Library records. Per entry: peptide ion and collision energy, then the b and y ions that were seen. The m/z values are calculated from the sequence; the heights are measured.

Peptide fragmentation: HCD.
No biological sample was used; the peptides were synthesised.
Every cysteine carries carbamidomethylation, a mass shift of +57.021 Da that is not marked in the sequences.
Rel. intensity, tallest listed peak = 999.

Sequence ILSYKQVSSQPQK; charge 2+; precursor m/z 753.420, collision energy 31
147.1128 108 y1
227.1754 320 b2
275.1714 73 y2
314.2074 204 b3
372.2242 999 y3
460.2660 23 b8^2
477.2708 31 b4
500.2827 36 y4
515.2880 145 y9^2
587.3148 115 y5
596.8196 88 y10^2
605.3657 55 b5
640.3357 396 y11^2
674.3468 376 y6
696.8777 235 y12^2
733.4243 156 b6
773.4152 353 y7
832.4927 137 b7
901.4738 424 y8
919.5247 43 b8
1006.5568 35 b9
1029.5687 244 y9
1134.6154 178 b10
1192.6321 95 y10
1279.6641 258 y11
1359.7267 22 b12
1392.7482 13 y12

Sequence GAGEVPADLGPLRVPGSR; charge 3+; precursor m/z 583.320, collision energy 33
129.0659 22 b2
175.1190 17 y1
186.0873 30 b3
315.1299 73 b4
414.1983 25 b5
416.2252 18 y4
441.2694 5 y8^2
469.7802 21 y9^2
515.2936 6 y5
526.3222 241 y10^2
583.8356 45 y11^2
619.3542 44 y12^2
667.8806 999 y13^2
717.4148 168 y14^2
781.9361 21 y15^2
810.4468 95 y16^2
881.5316 3 y8
938.5530 3 y9

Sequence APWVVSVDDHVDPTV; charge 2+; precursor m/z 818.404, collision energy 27
169.0972 300 b2
219.1339 63 y2
316.1867 712 y3
355.1765 714 b3
431.2137 193 y4
454.2449 850 b4
553.3133 334 b5
553.7669 89 b10^2
640.3453 78 b6
660.8146 196 b12^2
667.3409 81 y6
709.3409 92 b13^2
734.3594 101 y13^2
759.8648 150 b14^2
782.3679 111 y7
782.8857 284 y14^2
897.3948 196 y8
996.4633 123 y9
1083.4952 929 y10
1106.5265 77 b10
1182.5637 999 y11
1205.5950 132 b11
1281.6321 355 y12
1320.6219 532 b12
1467.7114 170 y13

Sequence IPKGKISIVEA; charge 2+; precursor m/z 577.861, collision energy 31
211.1441 134 b2
219.0975 154 y2
318.1660 101 y3
339.2391 54 b3
362.7394 56 b7^2
419.2815 54 b8^2
468.8157 97 b9^2
472.7924 92 y9^2
521.3188 999 y10^2
524.3555 76 b5
533.3370 152 b10^2
637.4396 38 b6
724.4716 240 b7
816.4825 232 y8
837.5557 186 b8
936.6241 298 b9
944.5775 303 y9
1041.6302 203 y10

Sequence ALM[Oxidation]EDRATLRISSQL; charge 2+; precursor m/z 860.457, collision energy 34
132.1019 29 y1
185.1284 248 b2
260.1605 104 y2
332.1638 42 b3
347.1925 60 y3
434.2245 40 y4
547.3086 60 y5
572.8435 999 y10^2
587.3058 77 b10^2
630.3569 320 y11^2
687.3639 31 b12^2
694.8782 96 y12^2
703.4097 139 y6
794.9092 75 b14^2
816.4938 111 y7
917.5414 155 y8
988.5786 243 y9
1017.5034 33 b9

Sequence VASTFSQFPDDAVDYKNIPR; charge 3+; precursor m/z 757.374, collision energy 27
171.1128 297 b2
258.1448 87 b3
272.1717 118 y2
395.7321 66 y6^2
499.2987 81 y4
506.2609 50 b5
538.2984 46 y9^2
595.8118 78 y10^2
701.8517 999 y12^2
721.3515 67 b7
775.3859 799 y13^2
790.4570 93 y6
839.4152 236 y14^2
882.9312 844 y15^2
905.4839 148 y7
956.4654 414 y16^2
1004.5524 54 y8
1006.9893 183 y17^2
1050.5052 350 y18^2
1075.5895 72 y9
1086.0238 63 y19^2
1402.6962 270 y12

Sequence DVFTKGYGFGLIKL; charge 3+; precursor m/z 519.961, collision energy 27
132.1019 19 y1
215.1026 162 b2
243.6861 6 y4^2
260.1969 74 y2
272.1969 9 y5^2
345.7311 25 y6^2
362.1711 8 b3
373.2809 45 y3
406.2029 4 b7^2
463.2187 4 b4
486.3650 13 y4
543.3865 88 y5
548.3317 75 y10^2
598.8555 126 y11^2
672.3897 999 y12^2
690.4549 8 y6
713.8901 3 b13^2
721.9240 4 y13^2
747.4763 26 y7
811.3985 3 b7
868.4199 24 b8
910.5397 7 y8
967.5612 41 y9
1015.4883 3 b9
1072.5098 6 b10
1095.6561 12 y10